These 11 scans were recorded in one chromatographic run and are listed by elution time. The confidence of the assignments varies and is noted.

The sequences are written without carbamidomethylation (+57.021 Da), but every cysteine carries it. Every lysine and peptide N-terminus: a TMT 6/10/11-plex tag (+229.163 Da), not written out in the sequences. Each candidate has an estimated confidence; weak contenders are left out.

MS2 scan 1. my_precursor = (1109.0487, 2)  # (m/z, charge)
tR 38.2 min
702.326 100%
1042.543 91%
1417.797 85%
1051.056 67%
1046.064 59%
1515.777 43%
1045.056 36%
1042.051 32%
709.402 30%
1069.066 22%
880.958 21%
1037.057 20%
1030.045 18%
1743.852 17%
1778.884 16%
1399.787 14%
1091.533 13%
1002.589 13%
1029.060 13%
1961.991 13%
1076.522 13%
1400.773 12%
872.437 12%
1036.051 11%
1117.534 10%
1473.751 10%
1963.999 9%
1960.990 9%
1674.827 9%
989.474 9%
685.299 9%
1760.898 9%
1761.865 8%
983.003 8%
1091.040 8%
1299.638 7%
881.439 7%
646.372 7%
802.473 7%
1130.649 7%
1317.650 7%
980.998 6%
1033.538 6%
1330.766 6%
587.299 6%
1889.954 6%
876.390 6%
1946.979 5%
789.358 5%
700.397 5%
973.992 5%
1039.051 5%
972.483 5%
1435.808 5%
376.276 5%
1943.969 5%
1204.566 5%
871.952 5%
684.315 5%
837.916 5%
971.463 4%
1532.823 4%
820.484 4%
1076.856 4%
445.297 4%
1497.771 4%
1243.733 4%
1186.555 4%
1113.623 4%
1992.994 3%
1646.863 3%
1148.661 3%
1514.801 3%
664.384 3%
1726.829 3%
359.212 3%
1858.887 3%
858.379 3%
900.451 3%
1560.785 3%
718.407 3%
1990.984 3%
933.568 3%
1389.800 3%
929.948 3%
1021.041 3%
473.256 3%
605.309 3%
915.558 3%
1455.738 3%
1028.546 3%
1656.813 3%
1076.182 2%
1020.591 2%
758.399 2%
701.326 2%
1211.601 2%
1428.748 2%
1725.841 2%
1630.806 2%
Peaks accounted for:
y(1)+ +K 376.276
y(5)+ 900.451
y(10)+ 1428.748
y(11)+ +S 1515.777
y(12)+ +D 1630.806
y(14)+ +NN 1858.887
y(14)++ 929.948
b(1)+ +E 359.212
b(2)+ +N 473.256
b(3)+ +N 587.299
b(4)+ +D 702.326
b(5)+ +S 789.358
b(6)+ +S 876.390
b(7)+ +I 989.474
b(8)+ +Q 1117.534
b(9)+ +S 1204.566
b(10)+ +I 1317.650
b(11)+ +R 1473.751
b(12)+ +S 1560.785
b(13)+ +N 1674.827
b(13)++ 837.916
y(2)-H3PO4+ 445.297
y(4)-H3PO4+ 646.372
y(5)-H3PO4+ 802.473
y(6)-H3PO4+ 915.558
y(7)-H3PO4+ 1002.589
y(8)-H3PO4+ 1130.649
y(8)-NH3+ 1211.601
y(9)-H3PO4+ 1243.733
y(10)-H3PO4+ 1330.766
y(11)-H3PO4+ 1417.797
y(11)-H2O+ 1497.771
y(11)-H3PO4++ 709.402
y(12)-H3PO4+ 1532.823
y(13)-H3PO4+ 1646.863
y(13)-H2O+ 1726.829
y(14)-H3PO4+ 1760.898
y(14)-H3PO4++ 880.958
b(4)-H2O+ 684.315
b(4)-NH3+ 685.299
b(6)-H2O+ 858.379
b(7)-H2O+ 971.463
b(9)-H2O+ 1186.555
b(10)-H2O+ 1299.638
b(11)-H2O+ 1455.738
b(13)-H2O+ 1656.813
b(14)-H3PO4+ 1743.852
Interpretation: ENNDSSIQSIRSNS(+79.97)K
Confidence: firm
Lower-ranked matches: none
Molecular formula: C81[13C]8H152N25[15N]2O36P | Calculated monoisotopic mass: 2216.0840 Da | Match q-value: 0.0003

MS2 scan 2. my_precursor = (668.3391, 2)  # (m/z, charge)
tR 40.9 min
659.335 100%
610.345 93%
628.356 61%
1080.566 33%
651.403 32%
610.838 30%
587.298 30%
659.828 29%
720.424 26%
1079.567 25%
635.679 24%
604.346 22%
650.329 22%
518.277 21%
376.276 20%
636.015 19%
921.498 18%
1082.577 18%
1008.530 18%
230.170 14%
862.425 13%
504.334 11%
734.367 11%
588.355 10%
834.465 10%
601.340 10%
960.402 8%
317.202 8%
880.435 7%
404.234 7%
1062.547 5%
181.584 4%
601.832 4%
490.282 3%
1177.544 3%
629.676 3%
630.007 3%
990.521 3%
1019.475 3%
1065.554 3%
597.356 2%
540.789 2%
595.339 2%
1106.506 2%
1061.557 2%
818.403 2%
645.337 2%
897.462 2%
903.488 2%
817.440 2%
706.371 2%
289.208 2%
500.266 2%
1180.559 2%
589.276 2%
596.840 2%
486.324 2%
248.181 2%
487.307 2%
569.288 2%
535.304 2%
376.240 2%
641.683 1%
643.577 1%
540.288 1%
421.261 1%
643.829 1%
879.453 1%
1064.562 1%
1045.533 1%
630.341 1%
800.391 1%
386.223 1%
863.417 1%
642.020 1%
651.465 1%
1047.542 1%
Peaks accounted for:
y(1)+ +K 376.276
y(2)+ +Q 504.334
y(3)+ +F 651.403
y(4)+ +S(+79.97) 818.403
y(6)+ +SN 1019.475
b(1)+ +S 317.202
b(2)+ +S 404.234
b(3)+ +N 518.277
b(6)+ +S(+79.97)FQ 960.402
y(2)-H2O+ 486.324
y(2)-NH3+ 487.307
y(4)-H3PO4+ 720.424
y(4)-H2O+ 800.391
y(5)-H3PO4+ 834.465
y(6)-H3PO4+ 921.498
b(2)-H2O+ 386.223
b(3)-H2O+ 500.266
b(4)-H3PO4+ 587.298
b(5)-H3PO4+ 734.367
b(6)-H3PO4+ 862.425
a(1)+ 289.208
a(2)+ 376.240
a(3)+ 490.282
precursor-H2O++ 659.335
precursor-NH3++ 659.828
intact tag 230.170
Interpretation: SSNS(+79.97)FQK
Confidence: firm
Lower-ranked matches: none
Molecular formula: C49[13C]8H93N12[15N]2O20P | Calculated monoisotopic mass: 1334.6637 Da | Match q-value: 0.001

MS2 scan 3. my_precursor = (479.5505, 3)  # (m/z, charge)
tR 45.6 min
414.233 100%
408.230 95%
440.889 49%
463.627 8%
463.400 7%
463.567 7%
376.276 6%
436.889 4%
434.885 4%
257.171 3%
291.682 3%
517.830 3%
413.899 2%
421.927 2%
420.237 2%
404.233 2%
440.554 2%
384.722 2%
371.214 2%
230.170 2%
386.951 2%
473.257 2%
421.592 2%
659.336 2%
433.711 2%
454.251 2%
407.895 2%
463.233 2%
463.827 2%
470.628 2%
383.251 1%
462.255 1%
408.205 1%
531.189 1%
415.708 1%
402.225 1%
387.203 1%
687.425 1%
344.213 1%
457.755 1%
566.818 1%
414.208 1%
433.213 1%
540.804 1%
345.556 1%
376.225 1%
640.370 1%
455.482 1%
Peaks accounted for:
y(1)+ +K 376.276
y(2)++ +H 257.171
y(4)++ +WS(+79.97) 433.711
b(2)+ +SS 404.233
b(6)++ 531.189
y(3)-H3PO4++ 291.682
y(4)-H3PO4++ 384.722
b(3)-H3PO4+ 473.257
b(4)-H3PO4+ 659.336
intact tag 230.170
Interpretation: SSS(+79.97)WS(+79.97)HK
Confidence: fair
Lower-ranked matches: S(+79.97)SSWS(+79.97)HK (speculative)

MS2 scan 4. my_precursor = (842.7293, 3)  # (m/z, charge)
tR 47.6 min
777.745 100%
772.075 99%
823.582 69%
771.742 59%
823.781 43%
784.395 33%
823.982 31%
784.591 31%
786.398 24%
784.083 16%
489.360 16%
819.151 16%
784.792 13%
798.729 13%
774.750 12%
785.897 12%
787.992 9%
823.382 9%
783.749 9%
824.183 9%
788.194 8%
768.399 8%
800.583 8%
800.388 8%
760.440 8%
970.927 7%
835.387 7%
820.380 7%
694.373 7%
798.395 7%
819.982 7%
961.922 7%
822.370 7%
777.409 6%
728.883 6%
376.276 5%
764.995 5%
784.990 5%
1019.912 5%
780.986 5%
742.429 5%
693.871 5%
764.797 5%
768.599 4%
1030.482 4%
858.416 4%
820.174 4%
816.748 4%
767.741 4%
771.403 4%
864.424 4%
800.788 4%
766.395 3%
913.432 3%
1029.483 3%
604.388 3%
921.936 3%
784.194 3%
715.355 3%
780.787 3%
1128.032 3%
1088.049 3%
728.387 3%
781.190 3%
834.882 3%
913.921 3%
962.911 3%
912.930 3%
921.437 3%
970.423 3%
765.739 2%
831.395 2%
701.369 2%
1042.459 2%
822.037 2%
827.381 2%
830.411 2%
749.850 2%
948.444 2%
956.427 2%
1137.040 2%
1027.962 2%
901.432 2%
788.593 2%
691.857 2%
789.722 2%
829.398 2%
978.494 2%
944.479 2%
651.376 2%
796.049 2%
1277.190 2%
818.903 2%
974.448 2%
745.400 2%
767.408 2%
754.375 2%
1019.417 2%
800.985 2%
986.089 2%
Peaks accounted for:
y(1)+ +K 376.276
y(2)+ +L 489.360
y(3)+ +D 604.388
y(5)+ +SS(+79.97) 858.416
y(12)++ 970.927
y(13)++ +N 1027.962
b(4)+ 715.355
b(5)+ +N 829.398
b(7)+ +AE 1029.483
b(8)++ +K 693.871
b(10)++ +S(+79.97)D 834.882
b(13)++ +SS(+79.97)D 1019.417
y(5)-H3PO4+ 760.440
y(6)-NH3+ 956.427
y(7)-H3PO4+ 1042.459
y(12)-H3PO4++ 921.936
y(12)-H2O++ 961.922
b(9)-H3PO4++ 728.387
b(10)-H3PO4++ 785.897
b(13)-H3PO4++ 970.423
b(8)++ 13C 694.373
b(7)+ 13C 1030.482
Interpretation: NQNENAEKS(+79.97)DSS(+79.97)DLK
Confidence: tentative
Lower-ranked matches: NQNENAEKS(+79.97)DS(+79.97)SDLK (tentative)

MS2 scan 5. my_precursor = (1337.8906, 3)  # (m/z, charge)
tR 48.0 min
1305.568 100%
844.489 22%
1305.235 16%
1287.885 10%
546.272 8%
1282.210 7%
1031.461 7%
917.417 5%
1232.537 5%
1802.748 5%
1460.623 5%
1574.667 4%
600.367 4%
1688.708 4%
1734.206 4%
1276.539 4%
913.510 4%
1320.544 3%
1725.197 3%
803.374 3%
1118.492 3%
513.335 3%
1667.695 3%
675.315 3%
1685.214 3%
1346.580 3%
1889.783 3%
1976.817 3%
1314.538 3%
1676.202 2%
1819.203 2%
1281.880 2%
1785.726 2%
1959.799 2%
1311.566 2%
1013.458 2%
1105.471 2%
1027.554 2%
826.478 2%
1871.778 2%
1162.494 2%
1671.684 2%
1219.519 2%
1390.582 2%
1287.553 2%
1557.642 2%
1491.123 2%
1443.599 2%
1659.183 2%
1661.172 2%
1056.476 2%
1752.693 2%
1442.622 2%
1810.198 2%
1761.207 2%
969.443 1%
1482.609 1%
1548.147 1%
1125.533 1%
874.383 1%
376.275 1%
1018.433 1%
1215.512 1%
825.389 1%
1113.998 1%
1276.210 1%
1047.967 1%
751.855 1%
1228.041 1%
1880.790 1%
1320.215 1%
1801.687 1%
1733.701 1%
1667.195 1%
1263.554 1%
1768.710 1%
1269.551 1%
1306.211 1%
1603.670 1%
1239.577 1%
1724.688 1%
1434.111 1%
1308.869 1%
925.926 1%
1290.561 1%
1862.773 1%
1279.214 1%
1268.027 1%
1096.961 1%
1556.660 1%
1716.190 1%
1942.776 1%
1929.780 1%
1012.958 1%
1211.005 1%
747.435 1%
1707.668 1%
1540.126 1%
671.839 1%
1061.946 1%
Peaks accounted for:
y(1)+ +K 376.275
y(2)+ +H 513.335
y(3)+ +S 600.367
y(4)+ +F 747.435
y(5)+ +P 844.489
y(7)+ +NS(+79.97) 1125.533
y(8)+ +N 1239.577
y(12)++ 874.383
y(15)++ +SSN 1018.433
y(16)++ +S 1061.946
y(17)++ +S 1105.471
y(18)++ +N 1162.494
y(20)++ +NN 1276.539
y(22)++ +NN 1390.582
y(24)++ +SN 1491.123
y(28)++ 1733.701
b(3)+ +NSD 546.272
b(4)+ +E 675.315
b(5)+ +Q 803.374
b(6)+ +N 917.417
b(7)+ +N 1031.461
b(8)+ +S 1118.492
b(9)+ +N 1232.537
b(10)+ +N 1346.580
b(11)+ +N 1460.623
b(12)+ +N 1574.667
b(13)+ +N 1688.708
b(14)+ +N 1802.748
b(15)+ +S 1889.783
b(16)+ +S 1976.817
y(5)-H2O+ 826.478
y(6)-H3PO4+ 913.510
y(7)-H3PO4+ 1027.554
y(10)-H3PO4++ 671.839
y(11)-H3PO4++ 751.855
y(12)-H3PO4++ 825.389
y(14)-H3PO4++ 925.926
y(15)-H3PO4++ 969.443
y(16)-H3PO4++ 1012.958
y(17)-H3PO4++ 1056.476
y(17)-NH3++ 1096.961
y(24)-NH3++ 1482.609
y(28)-H2O++ 1724.688
y(28)-NH3++ 1725.197
b(7)-H2O+ 1013.458
b(9)-NH3+ 1215.512
b(11)-H2O+ 1442.622
b(11)-NH3+ 1443.599
b(12)-H2O+ 1556.660
b(12)-NH3+ 1557.642
b(13)-NH3+ 1671.684
b(14)-NH3+ 1785.726
b(15)-H2O+ 1871.778
b(16)-NH3+ 1959.799
b(30)-NH3++ 1810.198
precursor-H3PO4+++ 1305.235
y(28)++ 13C 1734.206
Interpretation: NSDEQNNSNNNNNNSSSSNFCSNNNS(+79.97)PFSHK
Confidence: firm
Lower-ranked matches: none
Molecular formula: C149[13C]8H238N51[15N]2O67PS | Calculated monoisotopic mass: 4010.6513 Da | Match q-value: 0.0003

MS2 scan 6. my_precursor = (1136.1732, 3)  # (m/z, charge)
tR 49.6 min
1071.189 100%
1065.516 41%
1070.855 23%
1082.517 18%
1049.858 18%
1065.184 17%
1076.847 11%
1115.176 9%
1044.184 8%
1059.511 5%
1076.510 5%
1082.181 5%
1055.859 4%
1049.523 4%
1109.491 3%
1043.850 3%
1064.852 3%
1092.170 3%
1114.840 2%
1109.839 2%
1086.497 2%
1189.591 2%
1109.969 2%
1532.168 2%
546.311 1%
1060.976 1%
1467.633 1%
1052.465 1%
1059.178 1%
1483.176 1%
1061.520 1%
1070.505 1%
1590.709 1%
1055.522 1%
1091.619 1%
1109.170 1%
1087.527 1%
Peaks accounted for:
y(7)+ 1189.591
y(7)-H3PO4+ 1091.619
y(7)-H3PO4++ 546.311
y(16)-H3PO4++ 1059.511
precursor-CH4SO+++ 1114.840
precursor-CH4SO+++ 13C 1115.176
Interpretation: DM(+15.99)VRNS(+79.97)YNNNNNNNIDVNRYNS(+79.97)K
Confidence: tentative
Lower-ranked matches: none

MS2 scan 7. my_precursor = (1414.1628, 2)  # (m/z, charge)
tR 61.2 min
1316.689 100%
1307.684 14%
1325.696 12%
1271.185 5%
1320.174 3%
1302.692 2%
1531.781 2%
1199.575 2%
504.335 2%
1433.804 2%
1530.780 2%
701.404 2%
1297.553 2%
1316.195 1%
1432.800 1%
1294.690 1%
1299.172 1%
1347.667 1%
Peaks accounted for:
y(2)+ +QK 504.335
y(8)+ 1530.780
b(4)+ 701.404
b(10)+ 1297.553
y(8)-H3PO4+ 1432.800
b(10)-H3PO4+ 1199.575
y(8)-H3PO4+ 13C 1433.804
y(8)+ 13C 1531.781
Interpretation: QTIEGGEAS(+79.97)DKCS(+79.97)INDQK
Confidence: tentative
Lower-ranked matches: none

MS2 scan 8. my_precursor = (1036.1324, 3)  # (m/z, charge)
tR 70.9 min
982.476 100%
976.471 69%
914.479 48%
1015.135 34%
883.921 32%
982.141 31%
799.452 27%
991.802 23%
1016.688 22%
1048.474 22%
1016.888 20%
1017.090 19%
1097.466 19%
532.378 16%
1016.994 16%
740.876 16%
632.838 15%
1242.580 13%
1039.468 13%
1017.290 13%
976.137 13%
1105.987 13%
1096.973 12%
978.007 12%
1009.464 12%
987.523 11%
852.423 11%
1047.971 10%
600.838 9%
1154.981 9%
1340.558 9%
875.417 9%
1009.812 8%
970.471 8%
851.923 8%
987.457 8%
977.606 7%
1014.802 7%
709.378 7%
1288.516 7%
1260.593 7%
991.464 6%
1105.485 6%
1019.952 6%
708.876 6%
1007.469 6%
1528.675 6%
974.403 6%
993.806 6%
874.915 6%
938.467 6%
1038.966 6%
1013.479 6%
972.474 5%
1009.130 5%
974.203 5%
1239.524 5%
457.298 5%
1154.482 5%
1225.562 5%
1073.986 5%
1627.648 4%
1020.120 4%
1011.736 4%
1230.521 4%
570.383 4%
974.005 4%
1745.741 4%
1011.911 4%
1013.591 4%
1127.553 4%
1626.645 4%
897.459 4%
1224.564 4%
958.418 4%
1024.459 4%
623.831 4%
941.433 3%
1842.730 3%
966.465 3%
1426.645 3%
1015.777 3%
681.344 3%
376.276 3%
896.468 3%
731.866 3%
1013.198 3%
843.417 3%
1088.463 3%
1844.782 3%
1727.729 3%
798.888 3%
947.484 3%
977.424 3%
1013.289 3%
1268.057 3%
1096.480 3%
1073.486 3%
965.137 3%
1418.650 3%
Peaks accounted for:
y(1)+ +K 376.276
y(2)+ +R 532.378
y(8)++ 632.838
y(10)++ +TD 740.876
y(13)++ +GND 883.921
y(14)++ +D 941.433
y(18)++ 1154.482
b(2)+ +NI 457.298
b(3)+ +L 570.383
b(5)+ +ND 799.452
b(6)+ +D 914.479
b(10)+ 1340.558
b(13)+ +GND 1626.645
b(15)+ +TD 1842.730
y(8)-CH4SO++ 600.838
y(8)-H2O++ 623.831
y(9)-H2O++ 681.344
y(10)-CH4SO++ 708.876
y(10)-H2O++ 731.866
y(13)-CH4SO++ 851.923
y(13)-H2O++ 874.915
y(17)-H3PO4++ 1047.971
y(18)-H3PO4++ 1105.485
b(6)-H2O+ 896.468
b(6)-NH3+ 897.459
b(9)-H3PO4+ 1127.553
b(10)-H3PO4+ 1242.580
b(13)-H3PO4+ 1528.675
precursor-CH4SO+++ 1014.802
y(10)-CH4SO++ 13C 709.378
y(13)-CH4SO++ 13C 852.423
y(13)-H2O++ 13C 875.417
y(17)-H3PO4++ 13C 1048.474
y(18)-H3PO4++ 13C 1105.987
y(18)++ 13C 1154.981
b(13)+ 13C 1627.648
Interpretation: NILNDDGS(+79.97)SDGNDTDVHSM(+15.99)FDRK
Confidence: tentative
Lower-ranked matches: NILNDDGSS(+79.97)DGNDTDVHSM(+15.99)FDRK (tentative)

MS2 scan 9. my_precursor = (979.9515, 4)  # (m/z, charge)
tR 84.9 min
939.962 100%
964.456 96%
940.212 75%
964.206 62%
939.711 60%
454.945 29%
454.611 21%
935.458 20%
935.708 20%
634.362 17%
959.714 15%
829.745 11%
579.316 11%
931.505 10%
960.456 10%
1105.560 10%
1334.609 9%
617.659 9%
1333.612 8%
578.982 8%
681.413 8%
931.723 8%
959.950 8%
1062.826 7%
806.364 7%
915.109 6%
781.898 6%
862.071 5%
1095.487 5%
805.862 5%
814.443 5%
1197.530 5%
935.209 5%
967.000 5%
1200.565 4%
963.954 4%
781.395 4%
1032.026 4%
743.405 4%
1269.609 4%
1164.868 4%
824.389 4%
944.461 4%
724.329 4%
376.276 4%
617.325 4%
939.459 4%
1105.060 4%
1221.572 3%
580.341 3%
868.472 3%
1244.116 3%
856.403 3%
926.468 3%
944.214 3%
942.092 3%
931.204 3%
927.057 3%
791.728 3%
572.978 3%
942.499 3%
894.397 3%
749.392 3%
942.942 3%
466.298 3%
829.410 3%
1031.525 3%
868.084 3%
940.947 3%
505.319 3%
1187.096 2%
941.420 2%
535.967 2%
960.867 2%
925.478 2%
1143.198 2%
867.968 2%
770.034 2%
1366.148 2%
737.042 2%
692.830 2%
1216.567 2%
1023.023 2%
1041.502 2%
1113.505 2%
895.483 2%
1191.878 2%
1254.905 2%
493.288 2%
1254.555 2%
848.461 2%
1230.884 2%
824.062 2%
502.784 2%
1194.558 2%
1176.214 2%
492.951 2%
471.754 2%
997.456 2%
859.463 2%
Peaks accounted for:
y(1)+ +K 376.276
y(2)+ +E 505.319
y(3)+ +E 634.362
y(4)+ +D 749.392
y(5)+ +V 848.461
y(6)++ +R 502.784
y(7)++ +K 681.413
y(7)+++ 454.611
y(8)+++ +D 492.951
y(9)+++ +E 535.967
y(10)++ +E 867.968
y(10)+++ 578.982
y(11)++ +D 925.478
y(11)+++ 617.325
y(15)+++ 824.062
y(16)+++ +N 862.071
b(2)+ +VH 466.298
b(3)+ +N 580.341
b(4)+ +Y 743.405
b(5)+ +A 814.443
b(6)+ +Q 942.499
b(6)++ 471.754
b(9)+ +M(+15.99)ED 1333.612
b(10)++ +N 724.329
b(11)++ +Y 805.862
y(10)-NH3++ 859.463
y(12)-H3PO4++ 967.000
y(13)-H3PO4++ 1031.525
y(14)-H3PO4++ 1105.060
b(8)-H2O+ 1200.565
b(9)-CH4SO+ 1269.609
precursor-CH4SO++++ 963.954
y(7)+++ 13C 454.945
y(8)+++ 13C 493.288
y(10)+++ 13C 579.316
b(11)++ 13C 806.364
y(15)+++ 13C 824.389
y(10)++ 13C 868.472
y(13)-H3PO4++ 13C 1032.026
b(9)+ 13C 1334.609
Interpretation: VHNYAQM(+15.99)EDNYFET(+79.97)DEEDKRVDEEK
Confidence: firm
Lower-ranked matches: none
Molecular formula: C156[13C]12H254N38[15N]3O62PS | Calculated monoisotopic mass: 3915.7755 Da | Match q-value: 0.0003

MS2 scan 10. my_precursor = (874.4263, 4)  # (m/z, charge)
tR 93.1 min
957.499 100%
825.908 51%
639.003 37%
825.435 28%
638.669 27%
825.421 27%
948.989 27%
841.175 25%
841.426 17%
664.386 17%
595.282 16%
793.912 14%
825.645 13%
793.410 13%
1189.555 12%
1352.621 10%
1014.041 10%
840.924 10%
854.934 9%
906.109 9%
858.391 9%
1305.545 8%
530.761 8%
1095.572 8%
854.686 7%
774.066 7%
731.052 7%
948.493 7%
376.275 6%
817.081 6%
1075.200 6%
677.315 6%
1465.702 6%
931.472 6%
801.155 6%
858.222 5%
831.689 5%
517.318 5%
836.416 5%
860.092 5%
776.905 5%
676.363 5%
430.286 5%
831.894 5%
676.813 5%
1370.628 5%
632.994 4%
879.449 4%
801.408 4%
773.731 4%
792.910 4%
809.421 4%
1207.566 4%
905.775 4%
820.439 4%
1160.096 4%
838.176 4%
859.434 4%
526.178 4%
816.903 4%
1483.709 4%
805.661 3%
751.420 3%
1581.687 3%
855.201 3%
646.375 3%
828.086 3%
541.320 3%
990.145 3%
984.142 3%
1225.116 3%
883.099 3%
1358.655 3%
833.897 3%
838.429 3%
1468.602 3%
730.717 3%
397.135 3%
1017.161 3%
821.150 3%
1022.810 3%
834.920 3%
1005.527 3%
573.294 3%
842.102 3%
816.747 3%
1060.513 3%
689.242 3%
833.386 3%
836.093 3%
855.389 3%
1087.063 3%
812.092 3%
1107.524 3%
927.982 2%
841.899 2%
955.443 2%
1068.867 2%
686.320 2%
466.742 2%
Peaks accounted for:
y(9)++ 541.320
y(14)++ 859.434
y(14)+++ 573.294
y(16)++ +PV 957.499
y(16)+++ 638.669
y(17)++ +I 1014.041
y(17)+++ 676.363
y(18)++ +Y 1095.572
y(18)+++ 730.717
y(19)++ +E 1160.096
y(19)+++ 773.731
y(20)+++ +E 816.747
b(2)+ +TV 430.286
b(3)+ +S 517.318
b(4)+ +F 664.386
b(5)+ +S 751.420
b(9)+ 1305.545
b(10)+ +Y 1468.602
b(11)+ +I 1581.687
b(26)+++ 1107.524
y(16)-H2O++ 948.493
y(16)-NH3++ 948.989
y(17)-NH3++ 1005.527
y(18)-NH3++ 1087.063
b(4)-H2O+ 646.375
b(6)-H3PO4+ 820.439
b(9)-H3PO4+ 1207.566
b(10)-H3PO4+ 1370.628
b(11)-H3PO4+ 1483.709
y(16)+++ 13C 639.003
y(18)+++ 13C 731.052
y(19)+++ 13C 774.066
y(20)+++ 13C 817.081
Interpretation: TVSFSS(+79.97)EEEYIPVYQSEERVNNARPVR
Confidence: good
Lower-ranked matches: TVSFS(+79.97)SEEEYIPVYQSEERVNNARPVR (speculative)
Molecular formula: C146[13C]4H234N40[15N]O53P | Calculated monoisotopic mass: 3493.6718 Da | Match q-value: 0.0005

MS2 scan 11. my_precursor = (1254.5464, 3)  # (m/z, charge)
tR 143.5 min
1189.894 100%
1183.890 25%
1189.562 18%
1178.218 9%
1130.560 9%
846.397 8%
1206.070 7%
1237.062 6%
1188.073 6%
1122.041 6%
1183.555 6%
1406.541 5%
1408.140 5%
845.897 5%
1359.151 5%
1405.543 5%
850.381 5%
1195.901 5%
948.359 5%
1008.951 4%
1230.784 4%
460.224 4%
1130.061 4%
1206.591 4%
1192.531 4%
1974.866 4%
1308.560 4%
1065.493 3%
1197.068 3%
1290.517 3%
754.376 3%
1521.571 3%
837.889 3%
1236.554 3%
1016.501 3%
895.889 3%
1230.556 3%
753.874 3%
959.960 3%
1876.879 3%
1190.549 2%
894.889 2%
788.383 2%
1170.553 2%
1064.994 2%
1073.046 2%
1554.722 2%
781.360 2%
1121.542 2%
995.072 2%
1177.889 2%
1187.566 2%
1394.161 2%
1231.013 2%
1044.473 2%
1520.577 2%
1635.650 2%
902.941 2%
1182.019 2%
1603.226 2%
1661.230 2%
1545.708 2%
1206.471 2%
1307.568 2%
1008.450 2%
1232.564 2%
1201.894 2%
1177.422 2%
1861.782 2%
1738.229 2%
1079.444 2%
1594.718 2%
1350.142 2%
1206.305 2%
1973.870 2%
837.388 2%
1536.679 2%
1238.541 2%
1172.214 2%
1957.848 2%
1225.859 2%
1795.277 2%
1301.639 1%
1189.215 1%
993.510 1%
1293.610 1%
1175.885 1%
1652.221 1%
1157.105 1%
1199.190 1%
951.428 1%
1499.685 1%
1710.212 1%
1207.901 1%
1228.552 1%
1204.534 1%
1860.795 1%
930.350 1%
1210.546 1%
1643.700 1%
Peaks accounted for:
y(6)+ 781.360
y(7)+ +S(+79.97) 948.359
y(9)+ +ND 1177.422
y(10)+ +I 1290.517
y(11)+ +D 1405.543
y(12)+ +D 1520.577
y(15)+ +NLL 1860.795
y(16)+ +L 1973.870
b(2)+ +DD 460.224
b(7)+ 993.510
b(11)++ 753.874
b(13)++ +S(+79.97)D 894.889
b(14)++ +L 951.428
b(15)++ +N 1008.450
b(16)++ +L 1064.994
b(17)++ +L 1121.542
b(19)++ +DD 1236.554
b(21)++ +IN 1350.142
y(7)-H3PO4+ 850.381
y(7)-H2O+ 930.350
y(9)-H3PO4+ 1079.444
y(10)-H3PO4+ 1192.531
y(11)-H3PO4+ 1307.568
b(12)-H3PO4++ 788.383
b(13)-H3PO4++ 845.897
b(18)-H3PO4++ 1130.061
b(18)-NH3++ 1170.553
b(19)-H3PO4++ 1187.566
b(11)++ 13C 754.376
b(13)-H3PO4++ 13C 846.397
b(16)++ 13C 1065.493
b(17)++ 13C 1122.041
b(18)-H3PO4++ 13C 1130.560
b(19)++ 13C 1237.062
y(11)+ 13C 1406.541
y(12)+ 13C 1521.571
y(16)+ 13C 1974.866
Interpretation: DDSLSVFNRNES(+79.97)DLNLLDDINDS(+79.97)NTYNNR
Confidence: good
Lower-ranked matches: DDSLSVFNRNES(+79.97)DLNLLDDINDSNT(+79.97)YNNR (speculative)
Molecular formula: C146[13C]4H236N43[15N]O65P2 | Calculated monoisotopic mass: 3760.6094 Da | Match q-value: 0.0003

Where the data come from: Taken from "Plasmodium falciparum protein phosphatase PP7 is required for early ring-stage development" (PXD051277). The biological source of the sample is Plasmodium falciparum 3D7. The study examines the role of the calcium-dependent phosphatase PP7 in asexual blood-stage Plasmodium falciparum using a rapamycin-inducible DiCre gene disruption line. Schizonts from vehicle (DMSO) and rapamycin-treated PP7-HA:loxP parasites (five replicates each) were pooled into one TMT10plex set for phosphoproteomics, so each run mixes both conditions. Saponin-lysed schizont pellets, urea lysis, LysC/trypsin digestion, TMT10plex labelling and pooling, SMOAC (TiO2 then Fe-NTA) phosphopeptide enrichment, basic reversed-phase fractionation; Orbitrap Eclipse with HCD MS2 or SPS-MS3 acquisition. The peptides come from proteins digested with trypsin. Precursors were fragmented using CID; instrument: Orbitrap Eclipse.